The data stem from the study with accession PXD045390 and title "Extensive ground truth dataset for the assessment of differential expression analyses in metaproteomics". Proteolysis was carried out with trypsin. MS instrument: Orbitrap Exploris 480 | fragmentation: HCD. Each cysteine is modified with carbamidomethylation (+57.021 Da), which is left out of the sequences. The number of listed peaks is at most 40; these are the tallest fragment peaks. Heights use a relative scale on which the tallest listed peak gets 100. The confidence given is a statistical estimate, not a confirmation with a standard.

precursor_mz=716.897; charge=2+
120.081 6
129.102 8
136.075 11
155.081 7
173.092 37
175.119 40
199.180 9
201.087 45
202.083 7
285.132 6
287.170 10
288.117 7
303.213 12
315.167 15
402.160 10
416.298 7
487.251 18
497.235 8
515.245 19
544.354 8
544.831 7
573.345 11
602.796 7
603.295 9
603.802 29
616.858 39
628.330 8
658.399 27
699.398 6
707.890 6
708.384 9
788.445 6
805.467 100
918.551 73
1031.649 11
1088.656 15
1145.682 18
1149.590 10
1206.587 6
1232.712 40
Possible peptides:
* AESGGLIFNQLKR (0.99)
PTMs: none
Theoretical neutral mass: 1431.7834 Da
Cleavages seen: 11 of 12
Annotated peaks: {"120.081": "F immonium", "173.092": "a2", "175.119": "y1", "201.087": "b2", "202.083": "int(SGG)", "288.117": "b3", "303.213": "y2", "315.167": "int(SGGL)", "402.160": "b5", "416.298": "y3", "487.251": "a6", "497.235": "b6-H2O", "515.245": "b6", "544.354": "y4", "544.831": "y9++", "573.345": "y10++", "616.858": "y11++", "628.330": "b7", "658.399": "y5", "707.890": "parent-H2O++", "708.384": "parent-NH3++", "788.445": "y6-NH3", "805.467": "y6", "918.551": "y7", "1088.656": "y9", "1145.682": "y10", "1232.712": "y11"}